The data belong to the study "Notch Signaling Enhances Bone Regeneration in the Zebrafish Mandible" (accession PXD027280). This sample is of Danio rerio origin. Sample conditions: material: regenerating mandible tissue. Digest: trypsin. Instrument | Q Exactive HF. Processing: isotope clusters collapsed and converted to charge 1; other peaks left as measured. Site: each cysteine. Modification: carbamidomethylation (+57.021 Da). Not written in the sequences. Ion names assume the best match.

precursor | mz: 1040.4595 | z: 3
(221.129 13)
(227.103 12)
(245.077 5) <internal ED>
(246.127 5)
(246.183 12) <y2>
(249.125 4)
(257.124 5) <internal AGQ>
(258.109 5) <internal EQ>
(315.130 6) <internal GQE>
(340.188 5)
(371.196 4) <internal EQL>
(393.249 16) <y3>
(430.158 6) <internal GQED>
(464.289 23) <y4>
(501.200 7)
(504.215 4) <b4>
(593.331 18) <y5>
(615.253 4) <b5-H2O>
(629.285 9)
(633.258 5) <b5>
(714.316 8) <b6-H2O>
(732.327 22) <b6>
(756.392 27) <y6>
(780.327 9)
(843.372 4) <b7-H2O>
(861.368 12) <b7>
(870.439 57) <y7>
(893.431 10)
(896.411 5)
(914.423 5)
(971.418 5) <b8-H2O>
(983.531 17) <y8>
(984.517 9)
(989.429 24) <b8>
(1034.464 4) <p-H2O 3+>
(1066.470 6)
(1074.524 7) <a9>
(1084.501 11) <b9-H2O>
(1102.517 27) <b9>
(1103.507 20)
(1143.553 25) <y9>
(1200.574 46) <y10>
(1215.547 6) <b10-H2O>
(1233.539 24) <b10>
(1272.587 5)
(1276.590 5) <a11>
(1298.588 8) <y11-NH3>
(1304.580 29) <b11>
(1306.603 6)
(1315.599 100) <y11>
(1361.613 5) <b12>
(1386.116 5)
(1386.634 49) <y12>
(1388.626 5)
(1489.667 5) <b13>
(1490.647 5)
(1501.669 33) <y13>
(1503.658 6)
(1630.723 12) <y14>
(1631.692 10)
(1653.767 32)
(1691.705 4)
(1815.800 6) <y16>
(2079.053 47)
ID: MKEDEVEQLMAGQEDAN[Deamidated]GCINYEAFVK (99%)
Elemental formula: C131H203N33O49S3; Calculated monoisotopic mass: 3118.3570 Da; Intensity explained: 74%; Bond coverage: 22 of 26; Protein match: Atrial myosin light chain (myl13, Q7ZUB0); Species: Danio rerio; Measured neutral mass: 3118.357 Da; Stretches of unproven order: M1-D4, V26-K27